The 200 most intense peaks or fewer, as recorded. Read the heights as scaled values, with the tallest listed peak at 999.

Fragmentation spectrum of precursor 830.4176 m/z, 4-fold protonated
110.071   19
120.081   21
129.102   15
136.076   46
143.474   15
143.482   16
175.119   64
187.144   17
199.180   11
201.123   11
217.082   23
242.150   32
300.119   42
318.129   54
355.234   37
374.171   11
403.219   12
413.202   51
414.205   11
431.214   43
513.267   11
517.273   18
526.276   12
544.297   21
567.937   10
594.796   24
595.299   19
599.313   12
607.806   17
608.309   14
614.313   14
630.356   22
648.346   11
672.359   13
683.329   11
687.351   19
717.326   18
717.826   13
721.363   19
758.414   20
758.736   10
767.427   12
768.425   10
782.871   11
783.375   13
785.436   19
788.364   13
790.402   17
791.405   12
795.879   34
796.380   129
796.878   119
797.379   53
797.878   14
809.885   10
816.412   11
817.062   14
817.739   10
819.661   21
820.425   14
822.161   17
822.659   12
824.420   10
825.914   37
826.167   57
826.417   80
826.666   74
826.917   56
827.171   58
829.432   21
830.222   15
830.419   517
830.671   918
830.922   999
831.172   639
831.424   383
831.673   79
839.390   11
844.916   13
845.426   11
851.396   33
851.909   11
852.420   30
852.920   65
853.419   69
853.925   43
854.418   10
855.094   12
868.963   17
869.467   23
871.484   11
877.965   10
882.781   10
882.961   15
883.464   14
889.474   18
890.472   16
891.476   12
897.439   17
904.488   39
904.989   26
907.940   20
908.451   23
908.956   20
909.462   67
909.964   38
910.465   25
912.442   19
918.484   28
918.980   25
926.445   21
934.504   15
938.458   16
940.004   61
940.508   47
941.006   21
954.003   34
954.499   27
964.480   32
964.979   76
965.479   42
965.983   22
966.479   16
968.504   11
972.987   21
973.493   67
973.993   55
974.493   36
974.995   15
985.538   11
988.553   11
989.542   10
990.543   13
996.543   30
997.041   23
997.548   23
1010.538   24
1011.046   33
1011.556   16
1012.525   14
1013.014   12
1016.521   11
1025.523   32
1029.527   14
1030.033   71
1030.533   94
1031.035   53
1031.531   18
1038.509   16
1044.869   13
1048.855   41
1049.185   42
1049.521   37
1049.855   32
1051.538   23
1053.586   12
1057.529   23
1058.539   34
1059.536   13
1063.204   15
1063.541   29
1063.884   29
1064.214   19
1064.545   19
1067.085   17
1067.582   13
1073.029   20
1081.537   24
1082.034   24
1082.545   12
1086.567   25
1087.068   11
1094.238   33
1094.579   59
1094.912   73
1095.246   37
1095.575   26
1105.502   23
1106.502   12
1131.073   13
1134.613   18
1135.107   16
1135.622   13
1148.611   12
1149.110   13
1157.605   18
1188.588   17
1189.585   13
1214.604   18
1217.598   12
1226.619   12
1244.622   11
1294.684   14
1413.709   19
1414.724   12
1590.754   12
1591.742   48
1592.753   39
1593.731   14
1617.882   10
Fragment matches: -
Possible peptides: unassigned
Precursor neutral mass: 3317.641 Da

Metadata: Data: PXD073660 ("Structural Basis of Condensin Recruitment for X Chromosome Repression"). Taxon: Caenorhabditis elegans. The proteins underwent trypsin digestion. Instrument | Orbitrap Ascend.